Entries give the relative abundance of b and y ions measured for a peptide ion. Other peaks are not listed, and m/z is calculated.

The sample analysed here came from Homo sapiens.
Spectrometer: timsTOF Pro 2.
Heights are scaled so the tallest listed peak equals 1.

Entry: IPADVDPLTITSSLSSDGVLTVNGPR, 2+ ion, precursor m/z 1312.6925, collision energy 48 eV
'542.305','0.45' <y5>;
'611.304','0.67' <b6>;
'756.436','1.00' <y7>;
'912.526','0.92' <y9>;
'922.488','0.66' <b9>;
'1027.553','0.39' <y10>;
'1035.572','0.73' <b10>;
'1114.585','0.64' <y11>;
'1136.620','0.64' <b11>;
'1201.617','0.67' <y12>;
'1310.684','0.38' <b13>;
'1314.701','0.16' <y13>

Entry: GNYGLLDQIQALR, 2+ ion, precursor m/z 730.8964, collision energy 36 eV
'288.203','0.14' <y2>;
'335.135','0.09' <b3>;
'359.240','0.18' <y3>;
'392.156','0.41' <b4>;
'487.299','0.25' <y4>;
'505.241','0.17' <b5>;
'600.383','0.23' <y5>;
'618.325','0.14' <b6>;
'728.441','0.21' <y6>;
'733.352','0.16' <b7>;
'843.468','0.74' <y7>;
'861.410','0.12' <b8>;
'956.552','1.00' <y8>;
'974.494','0.14' <b9>;
'1069.636','0.22' <y9>;
'1102.553','0.08' <b10>;
'1126.658','0.35' <y10>;
'1173.590','0.11' <b11>;
'1289.721','0.05' <y11>

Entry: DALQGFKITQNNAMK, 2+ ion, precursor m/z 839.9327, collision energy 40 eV
'278.153','1.00' <y2>;
'463.233','0.72' <y4>;
'485.235','0.76' <b5>;
'577.276','0.35' <y5>;
'632.304','0.47' <b6>;
'760.399','0.58' <b7>;
'806.383','0.13' <y7>;
'873.483','0.97' <b8>;
'919.467','0.87' <y8>;
'1047.562','0.44' <y9>;
'1102.589','0.32' <b10>;
'1194.630','0.42' <y10>;
'1251.651','0.67' <y11>;
'1401.712','0.13' <b13>;
'1532.753','0.29' <b14>

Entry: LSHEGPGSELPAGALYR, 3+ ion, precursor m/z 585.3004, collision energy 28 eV
'338.182','0.07' <y2>;
'374.211','0.48' <y7^2+>;
'383.180','0.10' <b8^2+>;
'430.753','0.12' <y8^2+>;
'447.701','0.12' <b9^2+>;
'451.266','0.08' <y3>;
'467.225','0.10' <b4>;
'504.243','0.08' <b10^2+>;
'522.303','0.04' <y4>;
'524.246','0.08' <b5>;
'552.770','0.06' <b11^2+>;
'579.325','0.24' <y5>;
'588.288','0.06' <b12^2+>;
'616.799','0.05' <b13^2+>;
'621.299','0.03' <b6>;
'650.362','0.29' <y6>;
'678.321','0.07' <b7>;
'747.415','1.00' <y7>;
'765.353','0.16' <b8>;
'777.389','0.10' <y15^2+>;
'820.905','0.05' <y16^2+>;
'860.499','0.02' <y8>;
'894.395','0.45' <b9>;
'989.541','0.07' <y9>;
'1007.479','0.22' <b10>;
'1076.573','0.03' <y10>;
'1303.628','0.01' <b14>

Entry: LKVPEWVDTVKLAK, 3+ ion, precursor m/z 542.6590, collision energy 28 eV
'242.186','0.82' <b2>;
'330.226','0.56' <y6^2+>;
'331.234','0.29' <y3>;
'341.255','0.58' <b3>;
'377.218','0.32' <b6^2+>;
'438.307','0.30' <b4>;
'459.329','0.49' <y4>;
'484.266','0.39' <b8^2+>;
'530.313','0.14' <y9^2+>;
'558.397','0.30' <y5>;
'567.350','0.36' <b5>;
'594.835','0.31' <y10^2+>;
'643.361','0.81' <y11^2+>;
'648.372','0.25' <b11^2+>;
'659.445','0.31' <y6>;
'692.895','1.00' <y12^2+>;
'753.429','0.16' <b6>;
'756.943','0.77' <y13^2+>;
'774.472','0.70' <y7>;
'852.498','0.29' <b7>;
'873.540','0.08' <y8>;
'967.525','0.30' <b8>;
'1059.620','0.24' <y9>;
'1068.572','0.08' <b9>;
'1188.662','0.16' <y10>

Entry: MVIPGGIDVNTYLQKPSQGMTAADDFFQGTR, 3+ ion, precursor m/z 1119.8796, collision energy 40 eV
'231.116','0.68' <b2>;
'344.200','0.75' <b3>;
'441.253','1.00' <b4>;
'461.247','0.46' <y4>;
'498.274','0.39' <b5>;
'555.296','0.09' <b6>;
'608.315','0.62' <y5>;
'668.380','0.37' <b7>;
'755.383','0.30' <y6>;
'783.407','0.50' <b8>;
'870.410','0.48' <y7>;
'882.475','0.11' <b9>;
'992.963','0.34' <y18^2+>;
'1056.474','0.24' <y9>;
'1065.540','0.65' <b20^2+>;
'1116.064','0.43' <b21^2+>;
'1127.512','0.45' <y10>;
'1181.560','0.35' <y21^2+>;
'1187.101','0.32' <b23^2+>;
'1228.559','0.54' <y11>;
'1238.582','0.41' <y22^2+>;
'1244.614','0.42' <b24^2+>;
'1260.629','0.25' <b12>;
'1302.128','0.83' <b25^2+>;
'1345.629','0.40' <y24^2+>;
'1359.600','0.61' <y12>;
'1430.682','0.38' <y26^2+>;
'1507.719','0.95' <y28^2+>

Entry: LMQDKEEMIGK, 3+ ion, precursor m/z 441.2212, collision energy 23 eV
'289.154','0.35' <y5^2+>;
'317.218','0.30' <y3>;
'373.181','0.35' <b6^2+>;
'437.702','0.81' <b7^2+>;
'448.259','0.54' <y4>;
'475.237','0.83' <y8^2+>;
'539.266','0.90' <y9^2+>;
'577.301','0.27' <y5>;
'588.275','0.83' <b10^2+>;
'604.786','1.00' <y10^2+>;
'616.312','0.31' <b5>;
'706.344','0.54' <y6>;
'834.439','0.50' <y7>;
'874.398','0.64' <b7>;
'949.466','0.39' <y8>;
'1005.438','0.19' <b8>;
'1077.525','0.40' <y9>

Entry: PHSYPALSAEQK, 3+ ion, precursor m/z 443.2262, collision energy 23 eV
'235.119','0.42' <b2>;
'275.171','0.33' <y2>;
'281.645','0.24' <y5^2+>;
'291.637','0.37' <b5^2+>;
'322.151','0.20' <b3>;
'327.156','0.23' <b6^2+>;
'338.187','0.17' <y6^2+>;
'383.698','0.25' <b7^2+>;
'404.214','0.42' <y3>;
'422.232','0.42' <y8^2+>;
'475.251','0.45' <y4>;
'485.214','0.56' <b4>;
'547.280','0.26' <y10^2+>;
'562.283','1.00' <y5>;
'582.267','0.17' <b5>;
'615.809','0.20' <y11^2+>;
'653.304','0.97' <b6>;
'675.367','0.42' <y6>;
'746.404','0.33' <y7>;
'766.388','0.25' <b7>;
'843.457','0.11' <y8>;
'853.420','0.12' <b8>

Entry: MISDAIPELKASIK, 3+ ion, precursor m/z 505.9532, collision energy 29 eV
'245.132','0.20' <b2>;
'260.197','0.17' <y2>;
'418.266','0.17' <y4>;
'443.274','0.33' <y8^2+>;
'447.191','0.20' <b4>;
'518.228','0.18' <b5>;
'546.361','0.20' <y5>;
'585.315','0.03' <b11^2+>;
'592.848','0.17' <y11^2+>;
'631.312','0.17' <b6>;
'636.364','0.34' <y12^2+>;
'659.445','0.23' <y6>;
'692.906','0.06' <y13^2+>;
'728.365','0.10' <b7>;
'788.488','0.04' <y7>;
'885.540','1.00' <y8>;
'998.624','0.12' <y9>;
'1184.688','0.14' <y11>

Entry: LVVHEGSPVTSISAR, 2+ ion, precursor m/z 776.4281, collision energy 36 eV
'312.228','0.60' <b3>;
'333.188','0.42' <y3>;
'449.287','0.71' <b4>;
'533.304','0.45' <y5>;
'578.330','0.40' <b5>;
'634.352','0.50' <y6>;
'635.351','0.60' <b6>;
'722.383','0.59' <b7>;
'830.473','0.31' <y8>;
'917.505','0.21' <y9>;
'974.527','0.36' <y10>;
'1103.569','1.00' <y11>;
'1240.628','0.63' <y12>;
'1339.696','0.40' <y13>

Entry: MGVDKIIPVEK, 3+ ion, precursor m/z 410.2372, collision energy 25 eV
'276.155','0.49' <y2>;
'375.224','0.33' <y3>;
'379.217','0.61' <b7^2+>;
'403.165','0.44' <b4>;
'413.773','0.30' <y7^2+>;
'471.287','0.36' <y8^2+>;
'472.277','1.00' <y4>;
'531.260','0.27' <b5>;
'549.332','0.48' <y10^2+>;
'585.361','0.42' <y5>;
'644.344','0.18' <b6>;
'698.445','0.35' <y6>;
'757.428','0.17' <b7>;
'826.540','0.13' <y7>;
'941.567','0.26' <y8>